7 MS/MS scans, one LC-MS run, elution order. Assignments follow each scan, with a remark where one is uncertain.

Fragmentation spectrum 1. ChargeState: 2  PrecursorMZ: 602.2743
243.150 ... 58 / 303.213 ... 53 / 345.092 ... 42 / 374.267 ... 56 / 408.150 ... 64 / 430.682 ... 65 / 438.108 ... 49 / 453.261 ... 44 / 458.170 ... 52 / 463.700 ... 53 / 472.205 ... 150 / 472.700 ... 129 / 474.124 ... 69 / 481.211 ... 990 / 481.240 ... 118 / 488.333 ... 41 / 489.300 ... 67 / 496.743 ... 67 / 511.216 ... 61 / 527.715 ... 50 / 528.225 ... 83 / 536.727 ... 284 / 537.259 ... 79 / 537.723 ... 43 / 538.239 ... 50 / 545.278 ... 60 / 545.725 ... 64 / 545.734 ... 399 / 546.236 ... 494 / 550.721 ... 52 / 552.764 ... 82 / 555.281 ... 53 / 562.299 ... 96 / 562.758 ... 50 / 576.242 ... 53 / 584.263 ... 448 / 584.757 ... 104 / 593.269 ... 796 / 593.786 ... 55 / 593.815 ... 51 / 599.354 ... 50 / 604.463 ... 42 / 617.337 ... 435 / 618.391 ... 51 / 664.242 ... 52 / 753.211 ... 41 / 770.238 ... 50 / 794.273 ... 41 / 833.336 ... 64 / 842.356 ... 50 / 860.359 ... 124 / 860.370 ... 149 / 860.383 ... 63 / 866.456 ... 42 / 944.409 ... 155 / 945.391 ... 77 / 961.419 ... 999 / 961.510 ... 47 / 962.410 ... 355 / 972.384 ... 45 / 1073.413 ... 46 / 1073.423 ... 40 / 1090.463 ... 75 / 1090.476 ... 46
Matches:
1) LETY[Phospho]ENARK (prob. 99%)
Fragment ions:
303.213: y2
430.682: y6^2
472.205: y7-H2O^2
472.700: y7-NH3^2
481.211: y7^2
536.727: y8-H2O^2
545.734: y8^2
546.236: y8^2 iso1
593.269: precursor-H2O^2
617.337: y5
842.356: y6-H2O
860.370: y6
961.419: y7
1073.423: y8-NH3
1090.463: y8

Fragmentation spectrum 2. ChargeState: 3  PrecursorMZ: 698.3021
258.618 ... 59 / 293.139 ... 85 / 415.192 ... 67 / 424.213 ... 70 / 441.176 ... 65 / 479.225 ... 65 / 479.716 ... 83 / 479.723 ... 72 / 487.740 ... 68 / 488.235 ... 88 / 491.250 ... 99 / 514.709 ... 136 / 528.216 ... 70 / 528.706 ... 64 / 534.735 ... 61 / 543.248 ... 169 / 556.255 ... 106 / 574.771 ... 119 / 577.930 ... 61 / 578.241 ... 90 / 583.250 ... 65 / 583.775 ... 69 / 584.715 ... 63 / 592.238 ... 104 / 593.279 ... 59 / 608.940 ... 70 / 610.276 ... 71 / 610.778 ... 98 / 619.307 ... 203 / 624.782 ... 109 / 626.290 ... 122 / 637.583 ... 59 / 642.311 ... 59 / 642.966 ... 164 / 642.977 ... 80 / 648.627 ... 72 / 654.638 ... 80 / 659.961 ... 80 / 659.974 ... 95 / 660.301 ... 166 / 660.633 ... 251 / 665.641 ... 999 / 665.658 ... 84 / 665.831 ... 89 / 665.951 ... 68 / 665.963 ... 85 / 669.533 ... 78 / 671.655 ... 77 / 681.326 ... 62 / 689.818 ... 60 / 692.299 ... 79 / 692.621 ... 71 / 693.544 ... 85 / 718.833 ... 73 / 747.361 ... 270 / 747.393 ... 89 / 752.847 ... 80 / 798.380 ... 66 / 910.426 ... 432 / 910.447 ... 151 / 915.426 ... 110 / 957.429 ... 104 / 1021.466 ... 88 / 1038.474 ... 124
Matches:
1) S[Phospho]PPHHSGFQQYQQADASK (prob. 55%)
2) SPPHHS[Phospho]GFQQYQQADASK (prob. 35%)
Fragment ions for the leading candidate:
415.192: b8-H3PO4^2
479.225: b9-H3PO4^2
479.723: b9-H3PO4^2 iso1
491.250: y5
528.216: b9^2
543.248: b10-H3PO4^2
574.771: y10-H2O^2
577.930: y15^3
583.775: y10^2
592.238: b10^2
619.307: y6
624.782: b11-H3PO4^2
665.641: precursor-H3PO4^3
692.299: precursor-H2O^3
692.621: precursor-NH3^3
747.361: y7
752.847: b13-H3PO4^2
910.426: y8
957.429: b9-H3PO4
1021.466: y9-NH3
1038.474: y9

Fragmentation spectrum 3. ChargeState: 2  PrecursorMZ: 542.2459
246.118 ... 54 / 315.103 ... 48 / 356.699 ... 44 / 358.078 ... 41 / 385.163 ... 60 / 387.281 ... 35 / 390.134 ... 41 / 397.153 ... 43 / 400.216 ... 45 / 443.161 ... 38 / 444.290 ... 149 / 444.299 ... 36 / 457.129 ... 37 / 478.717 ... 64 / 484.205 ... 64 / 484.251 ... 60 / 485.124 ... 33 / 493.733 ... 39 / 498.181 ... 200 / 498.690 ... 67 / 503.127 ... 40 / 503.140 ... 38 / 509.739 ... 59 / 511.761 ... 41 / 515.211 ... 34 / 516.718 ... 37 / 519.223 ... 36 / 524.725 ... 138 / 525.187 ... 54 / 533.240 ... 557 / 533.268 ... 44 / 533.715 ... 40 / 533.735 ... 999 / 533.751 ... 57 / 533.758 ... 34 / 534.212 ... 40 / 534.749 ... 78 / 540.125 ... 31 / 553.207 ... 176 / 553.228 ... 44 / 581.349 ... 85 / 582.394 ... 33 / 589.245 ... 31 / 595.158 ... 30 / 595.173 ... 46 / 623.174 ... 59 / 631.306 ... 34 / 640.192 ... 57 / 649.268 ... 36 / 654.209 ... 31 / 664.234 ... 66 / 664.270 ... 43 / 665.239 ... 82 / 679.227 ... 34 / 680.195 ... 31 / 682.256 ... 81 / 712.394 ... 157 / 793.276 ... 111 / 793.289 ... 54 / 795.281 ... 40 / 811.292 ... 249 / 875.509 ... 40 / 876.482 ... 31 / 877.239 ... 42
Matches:
1) QY[Phospho]MHGIVR (prob. 90%)
Fragment ions:
356.699: y6^2
444.290: y4
485.124: b3-H2O
503.140: b3
533.240: precursor-H2O^2
533.735: precursor-NH3^2
581.349: y5
623.174: b4-NH3
640.192: b4
680.195: b5-NH3
712.394: y6
793.276: b6-NH3

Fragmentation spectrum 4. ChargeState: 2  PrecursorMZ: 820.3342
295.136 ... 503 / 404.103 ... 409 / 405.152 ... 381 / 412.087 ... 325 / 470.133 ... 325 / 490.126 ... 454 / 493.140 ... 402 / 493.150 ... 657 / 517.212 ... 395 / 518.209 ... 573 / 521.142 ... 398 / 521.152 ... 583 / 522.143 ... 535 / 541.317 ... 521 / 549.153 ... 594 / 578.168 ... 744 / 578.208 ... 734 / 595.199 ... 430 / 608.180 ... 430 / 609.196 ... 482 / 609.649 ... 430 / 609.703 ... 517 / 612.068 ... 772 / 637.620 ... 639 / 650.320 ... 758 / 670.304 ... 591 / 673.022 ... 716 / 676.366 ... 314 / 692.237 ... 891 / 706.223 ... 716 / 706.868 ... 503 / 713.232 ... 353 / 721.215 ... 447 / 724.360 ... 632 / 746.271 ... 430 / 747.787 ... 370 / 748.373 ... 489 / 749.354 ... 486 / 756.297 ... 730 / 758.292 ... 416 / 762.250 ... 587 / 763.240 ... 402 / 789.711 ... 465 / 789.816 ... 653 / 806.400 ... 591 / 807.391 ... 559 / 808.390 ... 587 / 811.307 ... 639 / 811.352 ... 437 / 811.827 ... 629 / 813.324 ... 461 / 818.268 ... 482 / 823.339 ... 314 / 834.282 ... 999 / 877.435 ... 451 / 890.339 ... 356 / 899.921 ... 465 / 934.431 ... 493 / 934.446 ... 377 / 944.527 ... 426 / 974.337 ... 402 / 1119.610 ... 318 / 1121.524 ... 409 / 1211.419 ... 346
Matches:
1) GYGY[Phospho]GQGAGTLNMDR (prob. 80%)
2) GY[Phospho]GYGQGAGTLNMDR (prob. 10%)
Fragment ions for the leading candidate:
493.150: a4
517.212: y4-H2O
518.209: y4-NH3
521.142: b4
578.168: b5
706.223: b6
749.354: y6
763.240: b7
811.827: precursor-NH3^2
834.282: b8
877.435: y8
934.446: y9
974.337: b10-H2O

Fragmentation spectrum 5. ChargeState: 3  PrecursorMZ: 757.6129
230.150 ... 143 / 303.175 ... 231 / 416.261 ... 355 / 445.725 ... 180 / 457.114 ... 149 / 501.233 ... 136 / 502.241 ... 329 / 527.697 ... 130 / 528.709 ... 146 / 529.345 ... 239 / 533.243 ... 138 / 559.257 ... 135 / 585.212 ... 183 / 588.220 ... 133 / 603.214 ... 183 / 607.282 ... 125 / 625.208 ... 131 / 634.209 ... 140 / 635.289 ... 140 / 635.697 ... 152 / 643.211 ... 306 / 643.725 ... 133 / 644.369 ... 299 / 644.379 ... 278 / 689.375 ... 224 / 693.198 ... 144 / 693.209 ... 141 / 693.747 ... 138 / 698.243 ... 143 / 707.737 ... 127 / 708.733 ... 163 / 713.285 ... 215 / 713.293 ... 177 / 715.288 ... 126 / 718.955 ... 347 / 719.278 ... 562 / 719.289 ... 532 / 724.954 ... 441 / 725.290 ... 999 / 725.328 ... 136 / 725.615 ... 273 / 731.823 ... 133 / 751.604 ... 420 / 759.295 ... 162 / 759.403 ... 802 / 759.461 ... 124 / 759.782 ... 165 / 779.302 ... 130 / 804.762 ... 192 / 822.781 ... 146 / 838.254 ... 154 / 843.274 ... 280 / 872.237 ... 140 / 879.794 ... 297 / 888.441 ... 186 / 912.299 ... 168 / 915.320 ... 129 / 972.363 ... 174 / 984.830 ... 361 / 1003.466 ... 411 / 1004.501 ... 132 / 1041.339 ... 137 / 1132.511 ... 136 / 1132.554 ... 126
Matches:
1) KTS[Phospho]SDDES[Phospho]EEDEDDLLQR (prob. 45%)
2) KTSS[Phospho]DDES[Phospho]EEDEDDLLQR (prob. 40%)
3) KT[Phospho]SSDDES[Phospho]EEDEDDLLQR (prob. 5%)
Fragment ions for the leading candidate:
230.150: b2
303.175: y2
416.261: y3
501.233: b5-H3PO4
502.241: y8^2
529.345: y4
643.211: b11-H3PO4^2
644.369: y5
707.737: b12-H3PO4^2
724.954: precursor-H3PO4^3
725.290: precursor-H3PO4^3 iso1
751.604: precursor-H2O^3
759.403: y6
779.302: y12^2
843.274: b7
888.441: y7
912.299: b8-H3PO4
972.363: y16-H3PO4^2
984.830: b16^2
1003.466: y8
1041.339: b9-H3PO4
1132.511: y9

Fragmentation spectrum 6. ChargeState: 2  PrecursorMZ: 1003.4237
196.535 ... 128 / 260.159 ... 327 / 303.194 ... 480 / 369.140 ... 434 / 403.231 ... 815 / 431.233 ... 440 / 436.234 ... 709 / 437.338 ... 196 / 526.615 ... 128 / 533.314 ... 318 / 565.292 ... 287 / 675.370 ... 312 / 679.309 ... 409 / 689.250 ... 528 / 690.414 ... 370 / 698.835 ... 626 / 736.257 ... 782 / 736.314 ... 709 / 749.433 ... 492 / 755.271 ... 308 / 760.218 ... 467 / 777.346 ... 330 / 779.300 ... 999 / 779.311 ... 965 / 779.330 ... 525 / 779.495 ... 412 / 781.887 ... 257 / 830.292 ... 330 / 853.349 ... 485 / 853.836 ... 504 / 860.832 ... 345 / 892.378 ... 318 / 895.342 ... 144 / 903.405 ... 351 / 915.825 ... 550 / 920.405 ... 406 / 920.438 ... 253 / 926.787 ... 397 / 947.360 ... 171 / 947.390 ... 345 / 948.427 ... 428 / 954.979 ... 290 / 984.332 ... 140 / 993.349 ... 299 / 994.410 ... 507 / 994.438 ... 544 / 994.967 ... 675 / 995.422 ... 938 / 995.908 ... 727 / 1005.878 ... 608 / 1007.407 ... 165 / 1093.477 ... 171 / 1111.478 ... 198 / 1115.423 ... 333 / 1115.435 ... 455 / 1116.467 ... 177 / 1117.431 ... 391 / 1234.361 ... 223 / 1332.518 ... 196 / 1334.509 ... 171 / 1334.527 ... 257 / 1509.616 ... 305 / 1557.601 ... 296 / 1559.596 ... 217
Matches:
1) ITSFPESEGYSY[Phospho]ETSTK (prob. 90%)
Fragment ions:
431.233: b4-H2O
436.234: y4
565.292: y5
779.300: y13^2
895.342: y7
920.438: a9
948.427: b9
994.410: precursor-H2O^2
1093.477: b10-H2O
1111.478: b10
1115.435: y9
1557.601: y13

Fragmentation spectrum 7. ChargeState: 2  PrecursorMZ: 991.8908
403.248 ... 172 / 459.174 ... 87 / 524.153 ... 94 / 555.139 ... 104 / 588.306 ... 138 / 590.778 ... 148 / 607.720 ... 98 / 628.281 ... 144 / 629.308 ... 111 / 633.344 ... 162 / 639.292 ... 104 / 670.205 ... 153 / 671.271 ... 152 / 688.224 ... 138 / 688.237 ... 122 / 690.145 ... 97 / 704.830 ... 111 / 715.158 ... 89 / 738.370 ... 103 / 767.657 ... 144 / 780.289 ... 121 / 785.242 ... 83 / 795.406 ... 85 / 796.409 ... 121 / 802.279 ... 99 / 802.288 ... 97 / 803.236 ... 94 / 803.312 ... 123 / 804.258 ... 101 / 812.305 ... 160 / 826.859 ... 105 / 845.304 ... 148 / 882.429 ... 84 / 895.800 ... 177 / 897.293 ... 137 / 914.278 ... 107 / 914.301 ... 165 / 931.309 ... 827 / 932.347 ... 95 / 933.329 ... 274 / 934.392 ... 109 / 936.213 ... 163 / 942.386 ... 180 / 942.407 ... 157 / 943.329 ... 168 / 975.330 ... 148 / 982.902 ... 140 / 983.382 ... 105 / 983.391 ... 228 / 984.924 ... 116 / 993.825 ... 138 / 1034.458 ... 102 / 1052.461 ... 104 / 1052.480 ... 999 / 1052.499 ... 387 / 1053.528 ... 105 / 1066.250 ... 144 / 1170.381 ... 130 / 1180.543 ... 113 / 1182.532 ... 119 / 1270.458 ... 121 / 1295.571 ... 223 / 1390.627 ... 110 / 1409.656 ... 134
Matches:
1) TDDY[Phospho]LDQPC[Carbamidomethyl]YETINR (prob. 90%)
Fragment ions:
590.778: y9^2
688.224: b5
704.830: y11^2
785.242: b6-H2O
795.406: y6
914.278: b7-NH3
931.309: b7
983.382: precursor-NH3^2
1052.480: y8
1170.381: b9-H2O
1180.543: y9
1295.571: y10

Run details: Organism(s): Homo sapiens. Experimental condition: strain: HEK293T; material: cell lysate; extract: TiO2 phosphopeptide enrichment. Enzymatic digestion was performed using trypsin.